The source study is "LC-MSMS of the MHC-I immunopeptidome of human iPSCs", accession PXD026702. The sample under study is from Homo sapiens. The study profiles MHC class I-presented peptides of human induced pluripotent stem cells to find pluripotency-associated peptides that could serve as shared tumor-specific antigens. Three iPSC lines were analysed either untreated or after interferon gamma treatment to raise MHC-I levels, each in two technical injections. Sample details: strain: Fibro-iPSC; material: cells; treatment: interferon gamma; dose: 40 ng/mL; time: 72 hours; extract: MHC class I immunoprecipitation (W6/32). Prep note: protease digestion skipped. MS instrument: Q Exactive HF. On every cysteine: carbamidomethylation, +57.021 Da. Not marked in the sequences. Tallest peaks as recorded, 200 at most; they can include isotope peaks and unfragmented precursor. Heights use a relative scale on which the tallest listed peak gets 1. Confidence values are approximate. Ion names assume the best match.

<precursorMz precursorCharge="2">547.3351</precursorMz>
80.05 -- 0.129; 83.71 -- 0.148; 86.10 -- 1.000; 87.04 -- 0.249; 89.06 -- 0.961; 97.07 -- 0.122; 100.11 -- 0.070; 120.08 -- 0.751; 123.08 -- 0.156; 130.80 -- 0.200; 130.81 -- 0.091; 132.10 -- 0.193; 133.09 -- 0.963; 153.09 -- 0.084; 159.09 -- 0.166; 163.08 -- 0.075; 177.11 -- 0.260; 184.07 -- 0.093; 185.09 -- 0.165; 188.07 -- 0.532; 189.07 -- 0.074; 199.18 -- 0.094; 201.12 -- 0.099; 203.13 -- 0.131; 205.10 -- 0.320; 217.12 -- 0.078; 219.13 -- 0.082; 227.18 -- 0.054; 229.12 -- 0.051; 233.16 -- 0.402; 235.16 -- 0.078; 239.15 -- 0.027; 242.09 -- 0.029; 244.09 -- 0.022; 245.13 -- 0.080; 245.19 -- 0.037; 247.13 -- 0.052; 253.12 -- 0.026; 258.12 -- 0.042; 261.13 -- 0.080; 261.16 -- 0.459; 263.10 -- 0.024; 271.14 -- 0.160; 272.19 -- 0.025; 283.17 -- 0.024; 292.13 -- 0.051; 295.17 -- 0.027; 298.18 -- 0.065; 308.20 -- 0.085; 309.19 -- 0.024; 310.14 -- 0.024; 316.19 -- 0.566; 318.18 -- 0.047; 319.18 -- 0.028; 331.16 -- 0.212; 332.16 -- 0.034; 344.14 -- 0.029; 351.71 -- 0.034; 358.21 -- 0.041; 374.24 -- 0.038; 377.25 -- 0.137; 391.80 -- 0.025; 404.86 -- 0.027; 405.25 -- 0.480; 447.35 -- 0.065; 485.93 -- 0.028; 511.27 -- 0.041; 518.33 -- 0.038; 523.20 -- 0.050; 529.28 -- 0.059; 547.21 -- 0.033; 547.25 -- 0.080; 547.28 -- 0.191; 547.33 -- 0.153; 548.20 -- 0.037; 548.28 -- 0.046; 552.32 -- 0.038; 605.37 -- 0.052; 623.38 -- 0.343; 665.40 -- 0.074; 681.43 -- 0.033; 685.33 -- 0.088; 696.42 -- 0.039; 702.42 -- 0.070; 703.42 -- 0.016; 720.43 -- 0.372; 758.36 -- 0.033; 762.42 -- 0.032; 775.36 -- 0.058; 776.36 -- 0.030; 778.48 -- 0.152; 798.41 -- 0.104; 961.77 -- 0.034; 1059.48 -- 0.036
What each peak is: 86.10: immonium L/I, 120.08: immonium F, 316.19: y3, 405.25: int. LPPP, 261.16: b2, 233.16: a2, 720.43: y7, 623.38: y6, 132.10: y1, 778.48: b7, 201.12: y2-H2O, 308.20: int. LPP, 219.13: y2, 665.40: b6, 702.42: y7-H2O, 298.18: y3-H2O, 605.37: y6-H2O, 374.24: b3, 703.42: y7-H2O isotope
Match: FLLPPPLPSL, 99%
Modifications: none
Elemental formula: C56H88N10O12
Precursor error: -2.4 ppm
Share of listed intensity explained: 40%
Bonds covered: 7 of 9
Protein's organism: Homo sapiens
Precursor neutral mass: 1092.656 Da
Order not fixed by the main ion series: F1-L2